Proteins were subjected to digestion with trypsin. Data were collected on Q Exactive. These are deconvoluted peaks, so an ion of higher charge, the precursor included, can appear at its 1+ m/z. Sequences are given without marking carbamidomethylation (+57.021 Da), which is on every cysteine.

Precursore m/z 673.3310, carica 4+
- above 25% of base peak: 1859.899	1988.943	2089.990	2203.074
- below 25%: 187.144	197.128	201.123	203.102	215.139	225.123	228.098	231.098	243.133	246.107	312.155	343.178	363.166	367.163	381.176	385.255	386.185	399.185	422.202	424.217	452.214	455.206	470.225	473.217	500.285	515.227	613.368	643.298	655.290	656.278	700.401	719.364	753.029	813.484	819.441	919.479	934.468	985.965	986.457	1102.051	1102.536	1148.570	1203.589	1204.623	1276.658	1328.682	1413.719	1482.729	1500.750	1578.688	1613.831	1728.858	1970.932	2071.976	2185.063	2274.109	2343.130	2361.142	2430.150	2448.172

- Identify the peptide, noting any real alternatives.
  ELSSALTEMDISHKVDDSSGSIGRR, 99%

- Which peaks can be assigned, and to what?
  201.123 int(LS), 203.102 int(TE-CO), 215.139 a2, 225.123 b2-H2O, 228.098 int(SSA-H2O), 231.098 int(TE), 243.133 b2, 246.107 int(SSA), 312.155 b3-H2O, 399.185 b4-H2O, 470.225 b5-H2O, 819.441 y8, 934.468 y9, 985.965 y18-H2O++, 986.457 y18-NH3++, 1148.570 y11, 1276.658 y12, 1413.719 y13, 1482.729 y14-H2O, 1500.750 y14, 1613.831 y15, 1728.858 y16, 1859.899 y17, 1970.932 y18-H2O, 1988.943 y18, 2071.976 y19-H2O, 2089.990 y19, 2185.063 y20-H2O, 2203.074 y20, 2274.109 y21, 2343.130 y22-H2O, 2361.142 y22, 2430.150 y23-H2O, 2448.172 y23